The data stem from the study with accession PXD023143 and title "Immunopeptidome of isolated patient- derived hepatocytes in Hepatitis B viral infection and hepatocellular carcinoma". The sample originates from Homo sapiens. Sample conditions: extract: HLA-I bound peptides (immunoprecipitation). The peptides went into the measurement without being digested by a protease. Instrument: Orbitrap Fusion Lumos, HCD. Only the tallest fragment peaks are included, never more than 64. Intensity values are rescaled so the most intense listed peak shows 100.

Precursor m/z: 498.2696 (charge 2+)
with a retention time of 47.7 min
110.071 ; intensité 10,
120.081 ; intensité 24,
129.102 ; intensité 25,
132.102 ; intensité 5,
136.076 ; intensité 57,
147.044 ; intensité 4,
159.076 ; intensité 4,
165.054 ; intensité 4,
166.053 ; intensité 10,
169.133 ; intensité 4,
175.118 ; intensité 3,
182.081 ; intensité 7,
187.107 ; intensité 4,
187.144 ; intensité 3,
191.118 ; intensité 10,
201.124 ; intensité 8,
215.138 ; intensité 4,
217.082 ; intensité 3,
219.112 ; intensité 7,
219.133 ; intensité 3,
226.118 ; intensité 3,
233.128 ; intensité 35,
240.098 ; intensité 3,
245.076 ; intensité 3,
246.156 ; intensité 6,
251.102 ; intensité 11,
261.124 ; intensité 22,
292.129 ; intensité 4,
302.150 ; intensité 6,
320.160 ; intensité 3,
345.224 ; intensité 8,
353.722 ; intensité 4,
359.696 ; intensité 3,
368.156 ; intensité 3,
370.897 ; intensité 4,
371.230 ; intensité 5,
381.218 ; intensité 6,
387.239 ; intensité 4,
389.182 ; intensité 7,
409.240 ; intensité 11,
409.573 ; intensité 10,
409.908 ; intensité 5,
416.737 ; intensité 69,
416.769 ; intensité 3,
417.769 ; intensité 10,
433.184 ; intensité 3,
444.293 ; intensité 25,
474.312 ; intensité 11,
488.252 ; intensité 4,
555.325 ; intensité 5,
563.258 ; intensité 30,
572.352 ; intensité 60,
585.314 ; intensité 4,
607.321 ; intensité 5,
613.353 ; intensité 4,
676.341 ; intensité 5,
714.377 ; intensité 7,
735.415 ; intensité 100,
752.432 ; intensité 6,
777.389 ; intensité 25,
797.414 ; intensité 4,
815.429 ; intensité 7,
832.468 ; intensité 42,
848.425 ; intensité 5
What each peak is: {"735.42": "y6", "416.74": "y7++", "572.35": "y5", "136.08": "imm Y", "832.47": "y7", "233.13": "a2", "444.29": "y4", "261.12": "b2", "345.22": "y3", "389.18": "internal PYQ", "246.16": "y2", "555.33": "y5-NH3", "292.13": "internal YQ", "488.25": "internal PYQV", "359.70": "y6-NH3++"}
Proposed sequence: YPYQVVRA 99%
Precursor mass error: +1.0 ppm
Taxon: Homo sapiens
Stretches of unproven order: R7-A8